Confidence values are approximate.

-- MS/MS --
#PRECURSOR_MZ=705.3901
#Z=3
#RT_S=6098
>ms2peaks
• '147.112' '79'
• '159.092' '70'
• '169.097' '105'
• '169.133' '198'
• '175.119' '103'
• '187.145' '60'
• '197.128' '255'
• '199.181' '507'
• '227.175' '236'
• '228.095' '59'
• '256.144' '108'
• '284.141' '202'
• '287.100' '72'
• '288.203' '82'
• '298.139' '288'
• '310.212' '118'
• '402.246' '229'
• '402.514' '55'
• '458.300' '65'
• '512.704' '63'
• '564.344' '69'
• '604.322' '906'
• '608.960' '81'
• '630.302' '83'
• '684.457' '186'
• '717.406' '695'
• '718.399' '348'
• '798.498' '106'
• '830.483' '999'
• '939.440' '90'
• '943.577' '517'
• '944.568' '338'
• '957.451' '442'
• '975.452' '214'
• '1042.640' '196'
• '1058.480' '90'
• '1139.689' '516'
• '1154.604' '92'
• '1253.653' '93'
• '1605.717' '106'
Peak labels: 175.119 -> y1 +R | 288.203 -> y2 +L | 402.246 -> y3 +N | 604.322 -> y4 +W[Oxidation] | 717.406 -> y5 +L | 830.483 -> y6 +L | 943.577 -> y7 +I | 1042.640 -> y8 +V | 1139.689 -> y9 +P | 227.175 -> b2 +LL | 975.452 -> b10 | 310.212 -> b3-H2O | 957.451 -> b10-H2O | 199.181 -> a2 | 169.097 -> internal AP | 169.133 -> internal PV-CO | 197.128 -> internal PV | 159.092 -> immonium W
Proposed peptides:
1) LLTGTSDDTAPVILLW[Oxidation]NLR (prob. 90%)
Chemical formula: C95H156N24O30
Calculated mass: 2113.1419 Da
Precursor error: +3.1 ppm
Share of listed intensity explained: 70%
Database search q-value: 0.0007
Protein match: Protein transport protein SEC31 (SMACR_06728, A0A8S8ZL78)
Residues: 222-240
Neutral mass: 2113.148 Da
Stretches of unproven order: T3-A10

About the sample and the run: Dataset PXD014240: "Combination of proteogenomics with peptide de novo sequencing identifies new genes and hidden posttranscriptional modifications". Sample from Sordaria macrospora. Conditions of this sample: strain: R19027 (wild type); genotype: wild type; genome: PRJNA391581; material: mycelium; time: 7 days; medium: BMM liquid medium; method: trypsin digestion, pH 8. enzyme=trypsin.